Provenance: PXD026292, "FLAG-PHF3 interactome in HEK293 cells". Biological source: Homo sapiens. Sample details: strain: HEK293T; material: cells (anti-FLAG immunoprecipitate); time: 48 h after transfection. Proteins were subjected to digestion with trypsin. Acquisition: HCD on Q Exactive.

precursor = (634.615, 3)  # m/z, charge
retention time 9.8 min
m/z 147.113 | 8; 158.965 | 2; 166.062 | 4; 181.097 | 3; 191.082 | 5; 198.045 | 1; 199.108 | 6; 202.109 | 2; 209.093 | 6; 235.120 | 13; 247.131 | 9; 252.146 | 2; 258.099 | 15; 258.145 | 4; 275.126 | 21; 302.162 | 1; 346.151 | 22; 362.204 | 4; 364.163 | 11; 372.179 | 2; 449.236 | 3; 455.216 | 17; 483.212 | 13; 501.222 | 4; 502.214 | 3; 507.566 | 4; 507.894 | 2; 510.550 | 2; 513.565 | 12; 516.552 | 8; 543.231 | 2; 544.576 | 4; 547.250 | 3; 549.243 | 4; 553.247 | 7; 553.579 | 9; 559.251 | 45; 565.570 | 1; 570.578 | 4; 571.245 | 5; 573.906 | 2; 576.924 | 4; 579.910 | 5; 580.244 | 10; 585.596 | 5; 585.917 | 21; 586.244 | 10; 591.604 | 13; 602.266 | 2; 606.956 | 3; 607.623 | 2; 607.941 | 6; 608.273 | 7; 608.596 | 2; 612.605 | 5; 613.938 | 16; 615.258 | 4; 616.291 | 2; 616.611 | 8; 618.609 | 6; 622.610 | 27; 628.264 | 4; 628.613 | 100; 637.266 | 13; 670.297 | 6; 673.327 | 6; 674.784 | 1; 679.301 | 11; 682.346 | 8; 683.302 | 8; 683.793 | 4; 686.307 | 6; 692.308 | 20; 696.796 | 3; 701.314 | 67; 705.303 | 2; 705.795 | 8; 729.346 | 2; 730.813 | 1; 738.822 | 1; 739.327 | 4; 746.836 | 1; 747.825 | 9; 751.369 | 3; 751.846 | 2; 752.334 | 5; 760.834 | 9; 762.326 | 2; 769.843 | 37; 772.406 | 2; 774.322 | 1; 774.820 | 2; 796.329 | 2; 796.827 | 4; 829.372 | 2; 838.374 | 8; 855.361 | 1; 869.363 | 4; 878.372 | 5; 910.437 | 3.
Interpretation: not identified
Neutral mass: 1900.823 Da